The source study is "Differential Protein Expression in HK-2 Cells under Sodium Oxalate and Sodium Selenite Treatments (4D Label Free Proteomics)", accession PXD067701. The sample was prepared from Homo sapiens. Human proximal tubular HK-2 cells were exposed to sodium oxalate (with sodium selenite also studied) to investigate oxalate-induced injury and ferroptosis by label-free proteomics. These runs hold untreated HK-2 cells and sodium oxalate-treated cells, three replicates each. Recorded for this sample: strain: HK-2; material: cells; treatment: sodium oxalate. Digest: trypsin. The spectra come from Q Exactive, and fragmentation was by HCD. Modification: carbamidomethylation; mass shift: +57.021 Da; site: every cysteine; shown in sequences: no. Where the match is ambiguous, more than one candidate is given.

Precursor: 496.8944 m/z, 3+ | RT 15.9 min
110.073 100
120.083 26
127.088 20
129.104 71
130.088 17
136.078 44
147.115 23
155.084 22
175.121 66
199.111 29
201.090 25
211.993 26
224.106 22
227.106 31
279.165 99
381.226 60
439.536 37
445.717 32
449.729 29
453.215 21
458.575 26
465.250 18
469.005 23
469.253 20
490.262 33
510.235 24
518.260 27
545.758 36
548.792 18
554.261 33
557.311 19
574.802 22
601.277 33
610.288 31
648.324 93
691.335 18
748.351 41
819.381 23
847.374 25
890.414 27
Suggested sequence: DGPEAEAAGHTYDR, probability 90%
Molecular formula: C61H89N19O25; Theoretical neutral mass: 1487.6277 Da; Intensity explained: 43%; Bond coverage: 11 of 13; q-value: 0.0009; Species: Homo sapiens; Observed mass: 1487.661 Da
Peak identities:
imm(H): 110.073
imm(Y): 136.078
y1: 175.121
y3(2+): 227.106
y12(3+): 439.536
y8(2+): 445.717
y3: 453.215
y9(2+): 510.235
y10(2+): 545.758
y4: 554.261
y11-H2O(2+): 601.277
y11(2+): 610.288
y5: 691.335
y6: 748.351
y7: 819.381
y8: 890.414